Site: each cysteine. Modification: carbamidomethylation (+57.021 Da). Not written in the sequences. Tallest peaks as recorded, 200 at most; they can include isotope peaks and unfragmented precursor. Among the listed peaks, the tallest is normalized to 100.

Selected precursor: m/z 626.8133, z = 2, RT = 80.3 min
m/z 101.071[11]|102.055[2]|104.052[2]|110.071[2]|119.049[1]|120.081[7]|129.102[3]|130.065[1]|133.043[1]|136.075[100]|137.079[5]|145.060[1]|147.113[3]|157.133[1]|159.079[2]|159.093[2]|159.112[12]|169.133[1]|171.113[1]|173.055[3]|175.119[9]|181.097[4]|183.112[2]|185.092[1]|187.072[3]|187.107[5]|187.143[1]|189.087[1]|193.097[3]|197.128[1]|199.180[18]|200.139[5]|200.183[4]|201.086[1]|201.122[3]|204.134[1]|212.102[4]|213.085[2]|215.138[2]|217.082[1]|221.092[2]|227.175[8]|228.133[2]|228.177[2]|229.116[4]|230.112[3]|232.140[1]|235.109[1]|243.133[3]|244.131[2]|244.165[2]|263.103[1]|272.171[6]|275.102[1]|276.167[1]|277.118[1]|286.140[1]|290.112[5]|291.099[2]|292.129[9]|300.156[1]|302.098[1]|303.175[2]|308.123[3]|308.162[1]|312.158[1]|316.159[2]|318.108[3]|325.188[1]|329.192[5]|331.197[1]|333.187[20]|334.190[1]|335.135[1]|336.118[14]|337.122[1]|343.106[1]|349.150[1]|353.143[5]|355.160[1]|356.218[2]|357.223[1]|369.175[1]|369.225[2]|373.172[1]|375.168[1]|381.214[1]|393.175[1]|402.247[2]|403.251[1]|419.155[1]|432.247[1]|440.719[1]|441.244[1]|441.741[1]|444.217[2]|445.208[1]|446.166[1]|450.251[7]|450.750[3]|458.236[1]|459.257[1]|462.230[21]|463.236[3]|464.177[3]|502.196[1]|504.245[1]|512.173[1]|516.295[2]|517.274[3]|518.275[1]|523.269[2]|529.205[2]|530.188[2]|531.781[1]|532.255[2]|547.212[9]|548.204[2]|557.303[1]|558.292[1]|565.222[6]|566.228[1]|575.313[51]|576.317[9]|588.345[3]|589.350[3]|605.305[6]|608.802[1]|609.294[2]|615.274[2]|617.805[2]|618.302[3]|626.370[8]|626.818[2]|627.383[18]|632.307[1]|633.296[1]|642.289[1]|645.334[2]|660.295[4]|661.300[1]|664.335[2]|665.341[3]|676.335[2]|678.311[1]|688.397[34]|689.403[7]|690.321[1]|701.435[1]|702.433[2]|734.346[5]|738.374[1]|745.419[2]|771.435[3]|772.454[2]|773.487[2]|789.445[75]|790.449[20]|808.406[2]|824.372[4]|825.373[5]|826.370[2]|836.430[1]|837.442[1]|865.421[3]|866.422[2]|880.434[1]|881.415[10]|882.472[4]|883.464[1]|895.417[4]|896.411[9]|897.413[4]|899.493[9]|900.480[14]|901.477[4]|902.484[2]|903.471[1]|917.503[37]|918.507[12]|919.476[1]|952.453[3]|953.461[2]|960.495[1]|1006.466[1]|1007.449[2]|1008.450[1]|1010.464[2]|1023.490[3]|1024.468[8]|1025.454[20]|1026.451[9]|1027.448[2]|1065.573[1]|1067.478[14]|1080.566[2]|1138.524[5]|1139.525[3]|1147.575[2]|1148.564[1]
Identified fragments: 136.08 imm(Y), 789.45 y7+, 575.31 y5+, 917.50 y8+, 688.40 y6+, 462.23 y4+, 790.45 y7+ M+1, 333.19 y3+, 199.18 internal IL-CO, 336.12 b3+, 900.48 y8-NH3+, 918.51 y8+ M+1, 101.07 imm(Q), 175.12 y1+, 576.32 y5+ M+1, 292.13 internal YQ, 547.21 b5-H2O+, 899.49 y8-H2O+, 227.18 internal IL, 689.40 y6+ M+1, 450.25 y8-H2O++, 565.22 b5+, 137.08 imm(Y) M+1, 200.18 internal IL-CO M+1, 901.48 y8-NH3+ M+1, 660.30 b6-H2O+, 212.10 internal QT-H2O, 318.11 b3-H2O+, 464.18 b4+, 771.44 y7-H2O+, 230.11 internal QT, 450.75 y8-H2O++ M+1, 187.07 internal EG, 193.10 internal GY-CO, 308.12 a3+, 173.06 b2+, 243.13 internal LE, 463.24 y4+ M+1, 618.30 p-NH3++, 617.81 p-H2O++, 228.18 internal IL M+1, 215.14 internal TI, 102.06 imm(E), 444.22 y4-H2O+, 221.09 internal GY, 1080.57 y9+, 316.16 y3-NH3+, 356.22 internal ILE, 902.48 y8-NH3+ M+2, 334.19 y3+ M+1, 300.16 internal LEG, 276.17 y2+, 145.06 a2+, 375.17 internal YQT-H2O, 197.13 internal TI-H2O, 459.26 y8++, 558.29 y5-NH3+, 678.31 b6+, 187.14 internal TI-CO, 337.12 b3+ M+1, 661.30 b6-H2O+ M+1, 446.17 b4-H2O+, 566.23 b5+ M+1, 393.18 internal YQT, 531.78 y9-H2O++, 557.30 y5-H2O+, 357.22 internal ILE M+1, 349.15 internal GYQ
Call: DGYQTILEGTR
Estimated probability: 99%
Other contenders: none found
Mods: none | Molecular formula: C53H85N15O20 | Share of listed intensity explained: 63% | Observed mass: 1251.612 Da | Residues whose order the peaks leave open: D1-G2
Another precursor seems to contribute: SVGEFEFEPGR, 2+, precursor 627.29. Ions: 187.11 b2+, 232.14 y2+, 244.13 b3+, 329.19 y3+, 373.17 b4+, 458.24 y4+, 605.31 y5+, 734.35 y6+, 881.42 y7+, 1067.48 y9+

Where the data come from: The proteins underwent trypsin digestion. The peptide ions were fragmented by HCD; the mass spectrometer was Orbitrap Exploris 480.